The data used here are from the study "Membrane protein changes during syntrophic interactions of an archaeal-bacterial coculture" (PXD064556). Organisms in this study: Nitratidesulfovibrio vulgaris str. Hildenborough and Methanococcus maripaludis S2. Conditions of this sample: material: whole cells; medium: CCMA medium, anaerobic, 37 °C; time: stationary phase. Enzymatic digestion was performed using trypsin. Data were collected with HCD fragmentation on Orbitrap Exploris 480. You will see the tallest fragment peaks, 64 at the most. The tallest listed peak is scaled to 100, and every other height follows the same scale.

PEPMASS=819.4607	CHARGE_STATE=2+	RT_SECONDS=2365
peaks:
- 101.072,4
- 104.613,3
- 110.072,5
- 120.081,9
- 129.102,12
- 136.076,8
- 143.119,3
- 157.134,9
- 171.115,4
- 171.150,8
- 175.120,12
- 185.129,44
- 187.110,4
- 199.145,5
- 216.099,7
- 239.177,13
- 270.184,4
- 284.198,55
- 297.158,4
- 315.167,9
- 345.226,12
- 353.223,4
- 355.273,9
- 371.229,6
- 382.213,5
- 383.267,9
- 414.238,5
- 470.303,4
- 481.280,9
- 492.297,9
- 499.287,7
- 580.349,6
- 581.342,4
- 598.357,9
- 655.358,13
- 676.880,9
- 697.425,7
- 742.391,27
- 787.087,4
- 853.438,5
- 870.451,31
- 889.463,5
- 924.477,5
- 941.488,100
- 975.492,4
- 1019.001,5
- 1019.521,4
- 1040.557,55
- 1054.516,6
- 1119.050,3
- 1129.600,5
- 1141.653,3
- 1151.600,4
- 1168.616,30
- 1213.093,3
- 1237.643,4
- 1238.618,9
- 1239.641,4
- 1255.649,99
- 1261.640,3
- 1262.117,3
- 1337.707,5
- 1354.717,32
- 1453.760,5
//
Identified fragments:
941.488	y8
1255.649	y11
1040.557	y9
284.198	b3
185.129	b2
1354.717	y12
870.451	y7
1168.616	y10
742.391	y6
655.358	y5
175.120	y1
345.226	y3
492.297	y4
598.357	b6
315.167	internal VSQ
1238.618	y11-17
355.273	a4
383.267	b4
157.134	a2
120.081	Imm-F
136.076	Imm-Y
171.150	internal VV-28
216.099	internal SQ
697.425	b7
580.349	b6-18
199.145	internal VV
1129.600	b11-17
414.238	internal VVSQ
1151.600	y10-17
270.184	internal AVV
101.072	Imm-Q
297.158	internal VSQ-18
470.303	b5
1237.643	y11-18
187.110	internal VS
171.115	internal AV
143.119	internal AV-28
Match: LAVVSQVAQSYFGLR
Posterior probability: 99%
PTMs: none | Theoretical neutral mass: 1636.8937 Da | Precursor error: +8.0 ppm | Bonds covered: 12 of 14 | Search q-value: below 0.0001 | From protein: RND efflux system, outer membrane protein, NodT family (DVU_0062, Q72G01) | Protein's organism: Nitratidesulfovibrio vulgaris | Observed mass: 1636.907 Da | Residues the ladder does not order: L1-A2, G13-L14